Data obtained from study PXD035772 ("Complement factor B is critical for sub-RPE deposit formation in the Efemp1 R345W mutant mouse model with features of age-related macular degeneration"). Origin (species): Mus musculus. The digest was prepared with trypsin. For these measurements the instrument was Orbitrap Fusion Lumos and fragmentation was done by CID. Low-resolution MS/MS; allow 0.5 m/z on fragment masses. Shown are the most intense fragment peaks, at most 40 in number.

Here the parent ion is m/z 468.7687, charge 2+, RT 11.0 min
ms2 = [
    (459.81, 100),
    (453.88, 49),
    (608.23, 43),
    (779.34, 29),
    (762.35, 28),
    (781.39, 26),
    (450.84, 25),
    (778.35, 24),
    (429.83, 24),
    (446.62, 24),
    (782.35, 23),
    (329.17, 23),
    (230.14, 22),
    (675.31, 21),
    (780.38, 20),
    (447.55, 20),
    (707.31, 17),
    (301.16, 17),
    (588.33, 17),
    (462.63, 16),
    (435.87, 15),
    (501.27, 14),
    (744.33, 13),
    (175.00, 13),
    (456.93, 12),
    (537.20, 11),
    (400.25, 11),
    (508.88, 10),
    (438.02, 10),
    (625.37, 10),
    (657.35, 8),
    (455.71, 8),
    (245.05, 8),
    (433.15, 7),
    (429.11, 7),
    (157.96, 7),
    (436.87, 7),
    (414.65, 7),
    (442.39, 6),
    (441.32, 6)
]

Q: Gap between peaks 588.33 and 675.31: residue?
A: The residue matching the gap of 86.98 is serine (S), residue mass 87.03.

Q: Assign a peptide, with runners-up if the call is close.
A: [TMT6plex]-VATSSSR
Chance of being right: 99%
Other possibilities: -

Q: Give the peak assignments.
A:
- y1-NH3, 157.96
- y1, 175.00
- y2-NH3, 245.05
- a1, 301.16
- b1, 329.17
- b2, 400.25
- parent-H2O²⁺, 459.81
- b3, 501.27
- y5, 537.20
- b4, 588.33
- y6, 608.23
- b5-H2O, 657.35
- b5, 675.31
- b6-H2O, 744.33
- b6, 762.35

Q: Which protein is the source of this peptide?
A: Xin actin-binding repeat-containing protein 2 (Xirp2, Q4U4S6), residues 3168 to 3174.

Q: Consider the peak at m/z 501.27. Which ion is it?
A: The ion at m/z 501.27 is b3, corresponding to the first 3 residues (VAT), charge 1+.